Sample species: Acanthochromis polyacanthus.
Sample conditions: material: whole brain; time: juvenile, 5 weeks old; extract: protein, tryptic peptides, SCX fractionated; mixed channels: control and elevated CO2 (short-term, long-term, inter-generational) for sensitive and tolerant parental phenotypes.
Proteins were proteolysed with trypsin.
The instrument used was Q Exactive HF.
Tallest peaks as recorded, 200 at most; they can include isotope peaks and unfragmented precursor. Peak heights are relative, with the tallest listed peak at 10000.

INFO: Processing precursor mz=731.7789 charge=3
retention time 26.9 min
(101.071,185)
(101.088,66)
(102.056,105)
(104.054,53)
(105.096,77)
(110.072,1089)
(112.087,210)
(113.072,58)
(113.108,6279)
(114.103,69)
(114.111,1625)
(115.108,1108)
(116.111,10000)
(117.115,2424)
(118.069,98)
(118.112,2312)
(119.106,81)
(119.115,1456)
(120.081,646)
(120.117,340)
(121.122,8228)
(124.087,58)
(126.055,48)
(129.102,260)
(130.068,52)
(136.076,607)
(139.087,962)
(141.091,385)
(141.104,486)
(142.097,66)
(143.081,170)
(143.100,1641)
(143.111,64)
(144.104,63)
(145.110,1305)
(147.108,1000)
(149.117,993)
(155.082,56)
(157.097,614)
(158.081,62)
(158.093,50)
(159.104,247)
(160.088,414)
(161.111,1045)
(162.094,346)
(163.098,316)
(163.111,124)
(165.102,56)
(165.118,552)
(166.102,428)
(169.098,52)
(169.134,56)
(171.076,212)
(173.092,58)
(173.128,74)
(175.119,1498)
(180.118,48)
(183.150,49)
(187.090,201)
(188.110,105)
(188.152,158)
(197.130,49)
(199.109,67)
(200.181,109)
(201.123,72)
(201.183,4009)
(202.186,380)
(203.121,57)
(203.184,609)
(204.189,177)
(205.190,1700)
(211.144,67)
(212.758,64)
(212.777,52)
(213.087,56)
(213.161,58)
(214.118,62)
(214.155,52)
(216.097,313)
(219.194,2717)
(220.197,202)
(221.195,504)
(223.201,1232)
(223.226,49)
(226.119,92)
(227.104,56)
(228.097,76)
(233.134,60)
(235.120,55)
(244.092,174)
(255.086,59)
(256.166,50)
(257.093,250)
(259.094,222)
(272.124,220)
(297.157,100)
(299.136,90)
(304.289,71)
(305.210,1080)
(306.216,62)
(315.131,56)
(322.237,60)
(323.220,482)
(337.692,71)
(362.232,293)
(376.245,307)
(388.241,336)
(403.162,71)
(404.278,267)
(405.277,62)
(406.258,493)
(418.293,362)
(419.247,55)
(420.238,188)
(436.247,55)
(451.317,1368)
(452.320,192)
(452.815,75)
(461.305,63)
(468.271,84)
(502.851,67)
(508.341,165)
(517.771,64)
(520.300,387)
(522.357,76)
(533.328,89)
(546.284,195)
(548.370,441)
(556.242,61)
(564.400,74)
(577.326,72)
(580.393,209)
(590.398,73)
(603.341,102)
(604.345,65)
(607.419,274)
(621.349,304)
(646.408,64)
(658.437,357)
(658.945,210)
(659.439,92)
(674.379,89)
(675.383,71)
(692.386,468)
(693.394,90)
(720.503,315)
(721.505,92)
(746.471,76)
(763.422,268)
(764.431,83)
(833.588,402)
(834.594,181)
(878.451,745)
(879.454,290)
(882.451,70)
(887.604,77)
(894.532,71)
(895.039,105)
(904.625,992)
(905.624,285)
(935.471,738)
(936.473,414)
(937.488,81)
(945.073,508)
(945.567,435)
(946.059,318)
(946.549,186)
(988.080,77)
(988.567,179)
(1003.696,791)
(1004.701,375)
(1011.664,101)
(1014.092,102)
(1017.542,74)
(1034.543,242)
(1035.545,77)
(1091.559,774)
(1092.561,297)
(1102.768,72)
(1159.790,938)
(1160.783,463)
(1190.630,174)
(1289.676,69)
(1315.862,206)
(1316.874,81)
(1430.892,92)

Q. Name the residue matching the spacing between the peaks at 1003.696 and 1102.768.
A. Measured gap 99.072 versus residue mass 99.068: a match to valine (V).

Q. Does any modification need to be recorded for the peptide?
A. Yes, this peptide has an iTRAQ 8-plex tag on the N-terminus and an iTRAQ 8-plex tag on K15.

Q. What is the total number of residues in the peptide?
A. Number of residues: 16.

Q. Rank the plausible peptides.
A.
#1 [iTRAQ8plex]-TNTAADGVGVVALLK[iTRAQ8plex]R, almost certain, 99%

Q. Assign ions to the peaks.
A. 175.119 = y1 | 607.419 = y2 | 720.503 = y3 | 833.588 = y4 | 904.625 = y5 | 452.815 = y5^2 | 1003.696 = y6 | 1102.768 = y7 | 1159.790 = y8 | 580.393 = y8^2 | 1315.862 = y10 | 658.437 = y10^2 | 1430.892 = y11 | 894.532 = y15^2 | 406.258 = b1 | 520.300 = b2 | 621.349 = b3 | 692.386 = b4 | 763.422 = b5 | 878.451 = b6 | 935.471 = b7 | 1034.543 = b8 | 1091.559 = b9 | 1190.630 = b10 | 158.093 = y1-NH3 | 590.398 = y2-NH3 | 887.604 = y5-NH3 | 603.341 = b3-H2O | 674.379 = b4-H2O | 214.118 = internal GVG | 244.092 = internal ADG | 256.166 = internal VGV | 272.124 = internal DGV | 315.131 = internal AADG | 112.087 = immonium R-NH3 | 305.210 = intact tag | 113.108 = tag reporter | 114.103 = tag reporter | 114.111 = tag reporter | 115.108 = tag reporter | 116.111 = tag reporter | 117.115 = tag reporter | 118.112 = tag reporter | 119.106 = tag reporter | 119.115 = tag reporter | 120.117 = tag reporter | 121.122 = tag reporter | 306.216 = intact tag+i | 604.345 = b3-H2O+i | 658.945 = y10^2+i | 675.383 = b4-H2O+i | 693.394 = b4+i | 721.505 = y3+i | 764.431 = b5+i | 834.594 = y4+i | 879.454 = b6+i | 895.039 = y15^2+i | 905.624 = y5+i | 936.473 = b7+i | 1004.701 = y6+i | 1035.545 = b8+i | 1092.561 = b9+i | 1160.783 = y8+i | 1316.874 = y10+i

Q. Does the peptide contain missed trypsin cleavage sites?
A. Yes; the enzyme missed 1, after K15.

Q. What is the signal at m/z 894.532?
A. At m/z 894.532: y15^2, corresponding to the last 15 residues (NTAADGVGVVALLKR), charge 2+.